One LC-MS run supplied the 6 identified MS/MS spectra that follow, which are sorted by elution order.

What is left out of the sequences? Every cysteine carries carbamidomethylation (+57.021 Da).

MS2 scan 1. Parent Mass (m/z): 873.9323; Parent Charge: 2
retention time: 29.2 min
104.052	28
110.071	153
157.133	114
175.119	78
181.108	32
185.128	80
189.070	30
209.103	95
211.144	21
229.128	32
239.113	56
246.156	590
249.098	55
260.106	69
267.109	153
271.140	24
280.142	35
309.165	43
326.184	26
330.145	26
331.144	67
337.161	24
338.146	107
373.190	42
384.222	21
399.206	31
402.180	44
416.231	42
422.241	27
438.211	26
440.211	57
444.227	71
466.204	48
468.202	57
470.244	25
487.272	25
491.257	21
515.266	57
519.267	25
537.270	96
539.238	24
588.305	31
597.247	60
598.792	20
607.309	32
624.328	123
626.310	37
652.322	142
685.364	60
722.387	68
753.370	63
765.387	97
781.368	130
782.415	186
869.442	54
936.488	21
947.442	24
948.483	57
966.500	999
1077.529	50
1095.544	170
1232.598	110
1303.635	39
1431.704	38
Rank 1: AIMGAAHEPSPPGGLDAR (99%)
Fragment assignments: y1 +R (175.12); y2 +A (246.16); y6 (588.31); y7 +P (685.36); y8 +P (782.42); y9 +S (869.44); y10 +P (966.50); y11 +E (1095.54); y12 +H (1232.60); y13 +A (1303.64); y15 +GA (1431.70); b2 +AI (185.13); b4 +MG (373.19); b5 +A (444.23); b6 +A (515.27); b7 +H (652.32); b8 +E (781.37); y2-NH3 (229.13); y8-NH3 (765.39); y10-H2O (948.48); y11-H2O (1077.53); b10-H2O (947.44); a2 (157.13); a5 (416.23); a6 (487.27); a7 (624.33); a8 (753.37); int. AH-CO (181.11); int. MG (189.07); int. AH (209.10); int. HE-CO (239.11); int. HE-H2O (249.10); int. MGA (260.11); int. HE (267.11); int. AAH (280.14); int. MGAA (331.14); int. GAAH (337.16); int. AHE (338.15); int. PPGGL (422.24); int. PGGLD (440.21); int. PPGGLD (537.27); Imm-M (104.05); Imm-H (110.07)

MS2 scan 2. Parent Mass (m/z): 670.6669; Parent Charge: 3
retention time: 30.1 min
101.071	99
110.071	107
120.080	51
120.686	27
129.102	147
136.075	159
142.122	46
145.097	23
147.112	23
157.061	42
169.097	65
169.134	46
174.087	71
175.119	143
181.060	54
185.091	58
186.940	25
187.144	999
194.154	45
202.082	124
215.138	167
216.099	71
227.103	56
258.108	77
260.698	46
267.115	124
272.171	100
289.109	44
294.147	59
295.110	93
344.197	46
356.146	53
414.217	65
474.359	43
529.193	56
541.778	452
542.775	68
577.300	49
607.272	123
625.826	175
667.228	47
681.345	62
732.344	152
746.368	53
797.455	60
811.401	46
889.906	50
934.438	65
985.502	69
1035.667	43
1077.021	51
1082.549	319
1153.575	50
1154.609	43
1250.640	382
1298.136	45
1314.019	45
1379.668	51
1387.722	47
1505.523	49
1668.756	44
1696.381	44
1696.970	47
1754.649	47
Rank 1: TINSSQEPAPGMKPNWPR (99%)
Fragment assignments: y1 +R (175.12); y2 +P (272.17); y8 (985.50); y9 +P (1082.55); y9^2 (541.78); y10 +A (1153.58); y10^2 (577.30); y11 +P (1250.64); y11^2 (625.83); y12 +E (1379.67); b2 +TI (215.14); y12-H2O^2 (681.35); y16-NH3^2 (889.91); a2 (187.14); int. PA (169.10); int. NS-CO (174.09); int. NS (202.08); int. SQ (216.10); int. EP (227.10); int. QE (258.11); int. PGMK (414.22); Imm-Q (101.07)

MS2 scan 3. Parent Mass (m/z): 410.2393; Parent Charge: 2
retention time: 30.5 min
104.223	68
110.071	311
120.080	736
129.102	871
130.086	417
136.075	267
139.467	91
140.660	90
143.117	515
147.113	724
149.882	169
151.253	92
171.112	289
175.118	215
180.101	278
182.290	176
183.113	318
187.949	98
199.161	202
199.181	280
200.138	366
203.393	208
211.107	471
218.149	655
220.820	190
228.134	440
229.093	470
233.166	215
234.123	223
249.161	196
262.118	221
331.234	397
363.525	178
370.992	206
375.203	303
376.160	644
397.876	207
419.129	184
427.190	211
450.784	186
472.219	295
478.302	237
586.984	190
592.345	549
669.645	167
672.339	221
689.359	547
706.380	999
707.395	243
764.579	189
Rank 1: LNNFLAK (99%)
Fragment assignments: y1 +K (147.11); y2 +A (218.15); y3 +L (331.23); y4 +F (478.30); y5 +N (592.35); b2 +LN (228.13); y1-H2O (129.10); y1-NH3 (130.09); y6-NH3 (689.36); b2-NH3 (211.11); b4-NH3 (472.22); a2 (200.14); int. NN (229.09); int. NF-CO (234.12); int. NF (262.12); int. NFL (375.20); int. NNF (376.16); Imm-F (120.08)

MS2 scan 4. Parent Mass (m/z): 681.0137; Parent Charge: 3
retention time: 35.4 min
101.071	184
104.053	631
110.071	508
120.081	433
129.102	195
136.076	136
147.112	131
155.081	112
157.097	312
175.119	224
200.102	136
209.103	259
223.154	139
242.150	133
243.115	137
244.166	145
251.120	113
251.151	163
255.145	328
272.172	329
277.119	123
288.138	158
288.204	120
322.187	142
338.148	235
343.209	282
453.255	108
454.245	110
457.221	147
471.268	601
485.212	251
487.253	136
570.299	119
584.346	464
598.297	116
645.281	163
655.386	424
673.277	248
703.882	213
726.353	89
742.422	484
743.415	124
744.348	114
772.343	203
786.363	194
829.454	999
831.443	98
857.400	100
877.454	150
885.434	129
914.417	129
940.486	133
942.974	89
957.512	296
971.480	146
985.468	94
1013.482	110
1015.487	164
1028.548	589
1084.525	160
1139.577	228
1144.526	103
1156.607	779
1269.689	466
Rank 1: VGMFEAHIQAQSSAIQAPR (99%)
Fragment assignments: y1 +R (175.12); y2 +P (272.17); y3 +A (343.21); y4 +Q (471.27); y5 +I (584.35); y6 +A (655.39); y7 +S (742.42); y8 +S (829.45); y9 +Q (957.51); y10 +A (1028.55); y11 +Q (1156.61); y12 +I (1269.69); y13^2 +H (703.88); y16^2 +FEA (877.45); y17^2 +M (942.97); y18^2 +G (971.48); b2 +VG (157.10); b3 +M (288.14); b7 (772.34); b8 +I (885.43); b9 +Q (1013.48); b10 +A (1084.53); y2-NH3 (255.15); y4-H2O (453.26); y4-NH3 (454.25); y9-NH3 (940.49); y11-NH3 (1139.58); y11-NH3^2 (570.30); a2 (129.10); a7 (744.35); int. QA (200.10); int. AH (209.10); int. HI-CO (223.15); int. IQ (242.15); int. HI (251.15); int. FE (277.12); int. AHI (322.19); int. EAH (338.15); int. FEAH (485.21); Imm-Q (101.07); Imm-M (104.05); Imm-H (110.07); Imm-F (120.08)

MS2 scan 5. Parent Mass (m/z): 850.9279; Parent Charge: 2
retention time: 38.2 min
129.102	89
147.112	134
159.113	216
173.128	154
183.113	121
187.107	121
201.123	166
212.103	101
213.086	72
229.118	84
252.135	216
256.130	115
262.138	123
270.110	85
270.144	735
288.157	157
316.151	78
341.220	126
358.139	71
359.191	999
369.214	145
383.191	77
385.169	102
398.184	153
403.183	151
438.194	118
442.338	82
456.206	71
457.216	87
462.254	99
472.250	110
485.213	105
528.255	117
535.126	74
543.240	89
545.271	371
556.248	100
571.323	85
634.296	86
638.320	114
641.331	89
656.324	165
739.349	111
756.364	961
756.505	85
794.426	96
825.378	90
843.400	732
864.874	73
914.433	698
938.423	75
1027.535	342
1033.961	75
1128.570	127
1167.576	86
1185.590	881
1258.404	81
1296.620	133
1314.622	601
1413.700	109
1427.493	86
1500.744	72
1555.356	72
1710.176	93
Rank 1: ISSVEGTLASPNWPDK (99%)
Fragment assignments: y1 +K (147.11); y2 +D (262.14); y3 +P (359.19); y4 +W (545.27); y6 +PN (756.36); y7 +S (843.40); y8 +A (914.43); y9 +L (1027.54); y10 +T (1128.57); y11 +G (1185.59); y12 +E (1314.62); y13 +V (1413.70); y14 +S (1500.74); b2 +IS (201.12); b3 +S (288.16); y1-H2O (129.10); y4-NH3 (528.26); y6-NH3 (739.35); y7-H2O (825.38); y11-H2O (1167.58); y12-H2O (1296.62); b2-H2O (183.11); b3-H2O (270.14); b4-H2O (369.21); b7-H2O (656.32); a2 (173.13); int. SV-CO (159.11); int. SV (187.11); int. PN (212.10); int. PD (213.09); int. VE (229.12); int. ASP (256.13); int. SVE (316.15); int. PNW (398.18); int. SSVE (403.18); int. SPNW (485.21)

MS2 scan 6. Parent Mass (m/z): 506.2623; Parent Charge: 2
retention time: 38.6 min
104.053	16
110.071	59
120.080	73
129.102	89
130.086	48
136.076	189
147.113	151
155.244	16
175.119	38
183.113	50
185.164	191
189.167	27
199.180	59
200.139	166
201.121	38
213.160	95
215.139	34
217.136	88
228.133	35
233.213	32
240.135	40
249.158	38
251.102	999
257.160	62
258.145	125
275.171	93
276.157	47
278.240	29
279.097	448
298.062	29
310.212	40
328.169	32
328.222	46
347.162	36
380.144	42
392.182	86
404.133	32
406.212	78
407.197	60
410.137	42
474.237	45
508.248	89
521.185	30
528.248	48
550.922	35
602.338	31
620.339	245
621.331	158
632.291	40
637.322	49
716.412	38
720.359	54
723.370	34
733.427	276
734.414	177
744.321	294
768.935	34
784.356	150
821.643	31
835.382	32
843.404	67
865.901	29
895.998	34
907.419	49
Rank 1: DYLLTMQK (98%)
Fragment assignments: y1 +K (147.11); y2 +Q (275.17); y3 +M (406.21); y5 +LT (620.34); y6 +L (733.43); b2 +DY (279.10); b3 +L (392.18); y1-H2O (129.10); y1-NH3 (130.09); y2-H2O (257.16); y2-NH3 (258.15); y5-H2O (602.34); a2 (251.10); int. LT (215.14); int. LLT-H2O (310.21); int. LLT (328.22); int. LTMQ (474.24); Imm-M (104.05); Imm-Y (136.08)

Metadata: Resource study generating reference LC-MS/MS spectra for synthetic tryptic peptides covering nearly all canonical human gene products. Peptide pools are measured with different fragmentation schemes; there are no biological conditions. Conditions of this sample: run type: standard. Fragmentation by HCD. Source: synthetic peptides.